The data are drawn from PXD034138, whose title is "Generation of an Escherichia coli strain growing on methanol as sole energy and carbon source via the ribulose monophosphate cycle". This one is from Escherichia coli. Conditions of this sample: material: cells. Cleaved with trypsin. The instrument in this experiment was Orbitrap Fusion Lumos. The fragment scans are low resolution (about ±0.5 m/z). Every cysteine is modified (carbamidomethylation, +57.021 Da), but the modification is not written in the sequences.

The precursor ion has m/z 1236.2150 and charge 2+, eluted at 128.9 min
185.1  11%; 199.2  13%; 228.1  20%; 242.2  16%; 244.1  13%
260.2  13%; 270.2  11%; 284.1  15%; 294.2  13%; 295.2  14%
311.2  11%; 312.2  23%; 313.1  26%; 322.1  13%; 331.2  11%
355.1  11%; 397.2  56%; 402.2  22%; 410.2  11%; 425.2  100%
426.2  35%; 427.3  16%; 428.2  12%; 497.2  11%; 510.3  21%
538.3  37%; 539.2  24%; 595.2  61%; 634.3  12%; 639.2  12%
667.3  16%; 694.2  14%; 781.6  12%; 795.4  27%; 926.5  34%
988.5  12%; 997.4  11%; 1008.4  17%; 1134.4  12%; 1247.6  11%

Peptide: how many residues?
25 residues long.

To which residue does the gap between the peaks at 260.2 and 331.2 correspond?
The spacing of 71.0 matches alanine (A), whose residue mass is 71.0.

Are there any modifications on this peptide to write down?
Yes. The peptide carries the following: cyclisation to pyroglutamate on the N-terminus.

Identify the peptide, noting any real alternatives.
[-17.0265]-QSLLIGVATSSLALHAPSQIVAAIK
Estimated confidence: 99%

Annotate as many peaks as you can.
425.2 -> b(4), 595.2 -> b(6), 397.2 -> a(4), 538.3 -> b(5), 426.2 -> b(4) 13C, 926.5 -> y(9), 313.1 -> y(3)-H2O, 312.2 -> b(3), 402.2 -> y(4), 510.3 -> a(5), 242.2 -> y(2)-H2O, 284.1 -> a(3), 295.2 -> b(3)-NH3, 260.2 -> y(2), 294.2 -> b(3)-H2O, 331.2 -> y(3), 1247.6 -> y(12)

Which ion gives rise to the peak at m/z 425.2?
The peak at m/z 425.2 is b(4): the first 4 residues (QSLL), charge 1+.

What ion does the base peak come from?
It is b(4) at m/z 425.2: the first 4 residues (QSLL), charge 1+.

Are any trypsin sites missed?
There are none.